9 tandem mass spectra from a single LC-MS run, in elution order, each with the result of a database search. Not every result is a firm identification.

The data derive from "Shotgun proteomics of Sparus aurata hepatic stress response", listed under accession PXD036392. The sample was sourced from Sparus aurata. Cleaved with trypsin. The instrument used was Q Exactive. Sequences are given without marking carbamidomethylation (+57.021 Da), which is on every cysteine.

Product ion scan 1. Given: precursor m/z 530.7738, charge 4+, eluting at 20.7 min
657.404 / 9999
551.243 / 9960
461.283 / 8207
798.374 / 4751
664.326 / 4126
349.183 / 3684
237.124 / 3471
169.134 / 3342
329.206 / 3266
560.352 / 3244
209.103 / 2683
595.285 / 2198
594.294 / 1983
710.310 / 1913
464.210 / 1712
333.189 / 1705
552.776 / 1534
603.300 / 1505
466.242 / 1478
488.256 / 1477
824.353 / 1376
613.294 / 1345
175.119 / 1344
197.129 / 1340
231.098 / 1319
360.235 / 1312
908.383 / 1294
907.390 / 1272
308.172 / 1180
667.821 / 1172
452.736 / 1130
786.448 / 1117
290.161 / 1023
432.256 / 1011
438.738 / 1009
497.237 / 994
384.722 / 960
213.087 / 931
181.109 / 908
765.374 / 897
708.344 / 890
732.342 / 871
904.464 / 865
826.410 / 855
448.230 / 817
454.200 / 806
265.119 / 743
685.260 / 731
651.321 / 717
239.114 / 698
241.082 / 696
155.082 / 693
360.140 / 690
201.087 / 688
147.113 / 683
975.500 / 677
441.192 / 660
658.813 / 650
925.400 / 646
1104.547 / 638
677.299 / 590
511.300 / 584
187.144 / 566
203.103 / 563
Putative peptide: KVN[+0.9840]GNHGPVAETEEPVTGRK, probability 85%; or KVNGN[+0.9840]HGPVAETEEPVTGRK, probability 15%
What each peak is (first sequence): 147.11 y1, 329.21 y6(2+), 360.14 int(ETE), 360.24 y3, 384.72 y7-H2O(2+), 452.74 b9(2+), 461.28 y4, 488.26 b10(2+), 497.24 b5-NH3, 511.30 int(PVTGR), 552.78 b11(2+), 560.35 y5, 594.29 b12-H2O(2+), 603.30 b12(2+), 651.32 b6, 657.40 y6, 658.81 b13-H2O(2+), 667.82 b13(2+), 708.34 b7, 732.34 b14(2+), 786.45 y7, 904.46 b9, 975.50 b10, 1104.55 b11

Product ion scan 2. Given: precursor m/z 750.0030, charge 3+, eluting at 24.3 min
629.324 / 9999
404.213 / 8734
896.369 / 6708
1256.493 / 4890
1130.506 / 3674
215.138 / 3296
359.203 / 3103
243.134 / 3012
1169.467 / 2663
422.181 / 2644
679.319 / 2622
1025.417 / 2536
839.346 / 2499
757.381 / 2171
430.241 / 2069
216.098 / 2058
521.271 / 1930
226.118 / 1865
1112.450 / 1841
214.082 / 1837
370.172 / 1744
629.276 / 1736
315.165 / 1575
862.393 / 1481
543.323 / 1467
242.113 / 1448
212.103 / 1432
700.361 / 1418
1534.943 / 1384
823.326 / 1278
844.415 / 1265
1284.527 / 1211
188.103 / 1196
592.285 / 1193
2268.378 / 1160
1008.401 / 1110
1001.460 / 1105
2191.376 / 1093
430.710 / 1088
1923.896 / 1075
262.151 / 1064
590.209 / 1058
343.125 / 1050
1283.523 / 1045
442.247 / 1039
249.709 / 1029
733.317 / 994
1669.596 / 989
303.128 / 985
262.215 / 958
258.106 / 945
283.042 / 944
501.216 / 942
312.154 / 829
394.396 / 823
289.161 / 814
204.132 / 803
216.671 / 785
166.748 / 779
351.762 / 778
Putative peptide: TLREEQEEEEGVEPGSSWR via the M+1 peak, probability 30%; or TLREEQ[+0.9840]EEEEGVEPGSSWR, probability 5%
What each peak is (first sequence): 215.14 b2, 315.17 b5(2+), 592.29 y5, 629.32 b5, 757.38 b6

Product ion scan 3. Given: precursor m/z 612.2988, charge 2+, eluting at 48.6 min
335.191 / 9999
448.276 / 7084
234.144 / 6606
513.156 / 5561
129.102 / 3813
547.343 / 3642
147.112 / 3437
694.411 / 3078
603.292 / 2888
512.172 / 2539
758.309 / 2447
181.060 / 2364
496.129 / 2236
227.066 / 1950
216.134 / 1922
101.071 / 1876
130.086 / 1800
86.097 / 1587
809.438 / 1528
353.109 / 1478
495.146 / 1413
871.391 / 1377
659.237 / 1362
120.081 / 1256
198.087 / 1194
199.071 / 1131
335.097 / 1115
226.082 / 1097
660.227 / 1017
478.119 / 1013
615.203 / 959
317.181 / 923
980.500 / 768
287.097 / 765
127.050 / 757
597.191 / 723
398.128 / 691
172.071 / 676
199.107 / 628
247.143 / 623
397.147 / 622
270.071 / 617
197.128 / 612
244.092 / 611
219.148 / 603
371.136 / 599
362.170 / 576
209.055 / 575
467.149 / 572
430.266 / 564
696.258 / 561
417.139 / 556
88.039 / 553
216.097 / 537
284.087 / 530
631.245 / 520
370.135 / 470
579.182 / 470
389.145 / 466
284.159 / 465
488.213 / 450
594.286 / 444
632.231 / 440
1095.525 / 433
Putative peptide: QN[+0.9840]GNDFVITSK, probability 99%
What each peak is: 86.10 imm L/I, 88.04 imm D, 101.07 a1, 120.08 imm F, 129.10 y1-H2O, 130.09 y1-NH3, 147.11 y1, 172.07 int(GN), 216.10 a2, 216.13 y2-H2O, 219.15 int(FV-CO), 226.08 b2-H2O, 227.07 b2-NH3, 234.14 y2, 244.09 b2, 247.14 int(FV), 284.09 b3-NH3, 287.10 int(N[+0.9840]GN), 317.18 y3-H2O, 335.19 y3, 362.17 int(DFV), 397.15 b4-H2O, 398.13 b4-NH3, 430.27 y4-H2O, 448.28 y4, 512.17 b5-H2O, 513.16 b5-NH3, 547.34 y5, 603.29 parent-H2O(2+), 659.24 b6-H2O, 660.23 b6-NH3, 694.41 y6, 758.31 b7-H2O, 809.44 y7, 871.39 b8-H2O, 980.50 y9, 1095.53 y10

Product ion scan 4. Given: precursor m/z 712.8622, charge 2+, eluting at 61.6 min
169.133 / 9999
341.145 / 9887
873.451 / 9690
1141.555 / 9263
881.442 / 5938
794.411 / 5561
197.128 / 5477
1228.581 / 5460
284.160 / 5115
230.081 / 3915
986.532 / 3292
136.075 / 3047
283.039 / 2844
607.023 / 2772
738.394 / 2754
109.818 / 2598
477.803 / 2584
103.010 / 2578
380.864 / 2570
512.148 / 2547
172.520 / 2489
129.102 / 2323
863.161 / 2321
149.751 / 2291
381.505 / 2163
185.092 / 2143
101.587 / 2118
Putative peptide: PVSPYSGYTGQLR, probability 85%
What each peak is: 136.08 imm Y, 169.13 a2, 185.09 int(SP), 197.13 b2, 284.16 b3, 794.41 y7, 881.44 y8, 1141.56 y10, 1228.58 y11

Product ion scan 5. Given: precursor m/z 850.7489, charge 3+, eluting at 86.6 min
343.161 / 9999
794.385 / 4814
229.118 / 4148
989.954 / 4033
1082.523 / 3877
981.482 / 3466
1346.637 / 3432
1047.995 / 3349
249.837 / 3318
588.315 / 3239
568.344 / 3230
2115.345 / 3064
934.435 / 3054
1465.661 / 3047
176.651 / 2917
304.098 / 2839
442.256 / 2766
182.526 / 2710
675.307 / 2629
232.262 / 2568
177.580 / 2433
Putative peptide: IDNIVQVN[+0.9840]GNHYTSSIYQEAQR, probability 30%; or IDNIVQVNGN[+0.9840]HYTSSIYQEAQR, probability 5%
What each peak is (first sequence): 229.12 b2, 343.16 b3, 794.39 y6, 934.44 y16(2+), 989.95 y17-NH3(2+), 1048.00 y18(2+), 1465.66 y12-NH3

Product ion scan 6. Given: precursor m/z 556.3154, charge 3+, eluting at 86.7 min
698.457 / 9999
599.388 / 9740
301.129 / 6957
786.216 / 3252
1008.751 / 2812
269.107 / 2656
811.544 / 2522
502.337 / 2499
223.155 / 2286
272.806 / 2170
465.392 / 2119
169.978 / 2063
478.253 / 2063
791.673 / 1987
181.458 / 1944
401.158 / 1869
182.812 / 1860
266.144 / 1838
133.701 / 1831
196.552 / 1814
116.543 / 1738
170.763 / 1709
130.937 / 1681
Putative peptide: MHQLTATATIPTILR, probability 60%
What each peak is: 269.11 b2, 502.34 y4, 599.39 y5

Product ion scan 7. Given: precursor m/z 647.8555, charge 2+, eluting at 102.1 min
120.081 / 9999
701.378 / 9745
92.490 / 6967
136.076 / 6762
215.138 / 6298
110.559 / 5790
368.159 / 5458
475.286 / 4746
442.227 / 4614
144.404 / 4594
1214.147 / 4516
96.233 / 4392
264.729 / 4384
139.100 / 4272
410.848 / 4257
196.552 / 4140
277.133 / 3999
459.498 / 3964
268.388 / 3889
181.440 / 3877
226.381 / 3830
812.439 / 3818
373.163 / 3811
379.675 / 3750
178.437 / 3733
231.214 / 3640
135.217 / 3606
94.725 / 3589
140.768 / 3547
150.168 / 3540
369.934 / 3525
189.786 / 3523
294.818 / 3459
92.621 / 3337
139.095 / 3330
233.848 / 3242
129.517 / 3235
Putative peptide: YGFLLPESQIK, probability 60%
What each peak is: 120.08 imm F, 136.08 imm Y, 368.16 b3, 475.29 y4, 701.38 y6

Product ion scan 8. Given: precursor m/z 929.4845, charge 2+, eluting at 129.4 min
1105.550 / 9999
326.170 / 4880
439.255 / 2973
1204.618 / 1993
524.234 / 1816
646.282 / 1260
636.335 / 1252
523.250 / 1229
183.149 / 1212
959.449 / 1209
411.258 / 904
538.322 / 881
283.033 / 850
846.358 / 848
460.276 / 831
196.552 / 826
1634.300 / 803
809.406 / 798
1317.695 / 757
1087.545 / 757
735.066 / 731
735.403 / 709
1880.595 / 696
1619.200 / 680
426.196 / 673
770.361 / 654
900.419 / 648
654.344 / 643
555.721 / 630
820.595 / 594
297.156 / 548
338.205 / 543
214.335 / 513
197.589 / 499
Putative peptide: QSPIDIVPGAASFDAELK, probability 90%
What each peak is: 297.16 int(PGAA), 326.17 int(PID), 439.26 int(PIDI), 460.28 y4, 523.25 b5-H2O, 524.23 b5-NH3, 538.32 int(PIDIV), 636.34 b6-H2O, 654.34 b6, 735.40 b7-H2O, 809.41 y7, 1087.55 y11-H2O, 1105.55 y11, 1204.62 y12, 1317.70 y13

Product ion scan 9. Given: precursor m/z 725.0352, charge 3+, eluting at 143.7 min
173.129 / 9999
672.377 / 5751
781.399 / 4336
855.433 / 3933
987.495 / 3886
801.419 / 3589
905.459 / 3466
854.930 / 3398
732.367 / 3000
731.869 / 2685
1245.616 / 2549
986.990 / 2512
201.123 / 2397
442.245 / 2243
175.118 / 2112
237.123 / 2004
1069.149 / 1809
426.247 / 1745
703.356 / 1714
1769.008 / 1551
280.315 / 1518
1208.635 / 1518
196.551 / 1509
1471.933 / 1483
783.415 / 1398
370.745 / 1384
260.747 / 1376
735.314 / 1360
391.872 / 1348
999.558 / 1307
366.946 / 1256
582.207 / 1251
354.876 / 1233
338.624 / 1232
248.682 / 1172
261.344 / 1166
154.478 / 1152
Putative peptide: TVYTFVGSPEAVVEGALNAAR with a sodium ion in place of a proton (+21.982 Da) (unlocalised), probability 90%
What each peak is: 173.13 a2, 175.12 y1, 201.12 b2, 672.38 y7, 703.36 y14(2+), 731.87 y15(2+), 732.37 y15(2+) M+1, 781.40 y16(2+), 783.42 y8-H2O, 801.42 y8, 854.93 y17(2+), 855.43 b8, 905.46 y18(2+), 986.99 y19(2+), 987.50 y19(2+) M+1, 999.56 y10